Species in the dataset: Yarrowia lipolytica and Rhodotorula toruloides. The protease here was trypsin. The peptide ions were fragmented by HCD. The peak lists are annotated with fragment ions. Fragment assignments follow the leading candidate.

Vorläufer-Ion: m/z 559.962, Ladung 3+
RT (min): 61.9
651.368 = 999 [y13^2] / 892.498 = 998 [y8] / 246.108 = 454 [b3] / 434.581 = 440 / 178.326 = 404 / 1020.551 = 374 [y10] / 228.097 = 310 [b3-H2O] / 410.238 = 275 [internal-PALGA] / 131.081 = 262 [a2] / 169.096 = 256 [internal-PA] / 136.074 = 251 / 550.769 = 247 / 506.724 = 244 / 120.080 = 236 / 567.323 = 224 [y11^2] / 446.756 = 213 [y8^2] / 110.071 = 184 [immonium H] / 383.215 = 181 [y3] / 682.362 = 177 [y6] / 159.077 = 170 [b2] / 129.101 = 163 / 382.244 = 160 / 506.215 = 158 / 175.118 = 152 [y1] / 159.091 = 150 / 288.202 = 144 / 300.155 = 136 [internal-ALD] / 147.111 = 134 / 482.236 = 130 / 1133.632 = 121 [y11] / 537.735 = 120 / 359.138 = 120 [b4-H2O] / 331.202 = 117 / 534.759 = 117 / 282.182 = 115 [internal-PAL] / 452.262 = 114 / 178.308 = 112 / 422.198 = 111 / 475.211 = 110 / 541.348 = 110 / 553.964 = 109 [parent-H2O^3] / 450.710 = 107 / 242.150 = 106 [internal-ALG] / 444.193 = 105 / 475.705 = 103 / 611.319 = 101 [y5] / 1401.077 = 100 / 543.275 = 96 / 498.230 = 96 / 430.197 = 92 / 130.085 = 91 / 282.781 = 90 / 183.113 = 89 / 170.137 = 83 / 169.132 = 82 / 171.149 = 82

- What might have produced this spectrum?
  SASMPALGAPIALDHAR
Confidence: secure

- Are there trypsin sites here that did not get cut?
  No.

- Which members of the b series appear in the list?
  b2 and b3.